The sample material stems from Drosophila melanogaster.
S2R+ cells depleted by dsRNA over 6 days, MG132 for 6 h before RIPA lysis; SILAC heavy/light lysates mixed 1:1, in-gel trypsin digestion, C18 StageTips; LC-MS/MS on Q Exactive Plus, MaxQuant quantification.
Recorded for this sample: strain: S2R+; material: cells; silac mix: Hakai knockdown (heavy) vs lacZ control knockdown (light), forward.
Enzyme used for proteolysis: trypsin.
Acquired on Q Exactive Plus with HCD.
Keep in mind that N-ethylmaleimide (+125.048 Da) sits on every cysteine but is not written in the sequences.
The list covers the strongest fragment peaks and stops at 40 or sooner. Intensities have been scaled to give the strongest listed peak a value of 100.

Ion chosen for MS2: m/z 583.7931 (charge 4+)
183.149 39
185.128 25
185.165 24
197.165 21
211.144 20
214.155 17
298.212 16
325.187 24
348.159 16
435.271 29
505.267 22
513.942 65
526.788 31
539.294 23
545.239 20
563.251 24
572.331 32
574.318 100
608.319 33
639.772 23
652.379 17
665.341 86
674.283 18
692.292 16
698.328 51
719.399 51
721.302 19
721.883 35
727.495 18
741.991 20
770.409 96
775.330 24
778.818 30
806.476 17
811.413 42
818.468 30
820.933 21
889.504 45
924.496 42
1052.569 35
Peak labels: y12(2+) at 770.409 | y10(2+) at 665.341 | y12(3+) at 513.942 | y5 at 719.399 | y7 at 889.504 | PL-CO internal at 183.149 | y11(2+) at 721.883 | y8 at 1052.569 | y9(2+) at 608.319 | y4 at 572.331 | y8(2+) at 526.788 | y6 at 818.468 | y3 at 435.271 | y1 at 185.128 | PLN internal at 325.187 | b7-H2O at 775.330 | b5 at 563.251 | y13(2+) at 820.933 | PL internal at 211.144 | b5-H2O at 545.239 | b6-H2O at 674.283 | b3 at 348.159 | b6 at 692.292 | y2 at 298.212
Sequence: M[Oxidation]SLNTETPLNYYAVFHHLR[Label:13C(6)15N(4)]
Estimated probability: 0.99
PTMs: oxidation on M1 and a heavy SILAC label on R19
Chemical formula: C99[13C]6H156N24[15N]4O30S
Precursor mass error: +3.7 ppm
Bonds covered: 15 of 18
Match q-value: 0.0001
From protein: 2-hydroxyacyl-CoA lyase (Hacl, Q7K3B7)
Residues: 357-375
Species: Drosophila melanogaster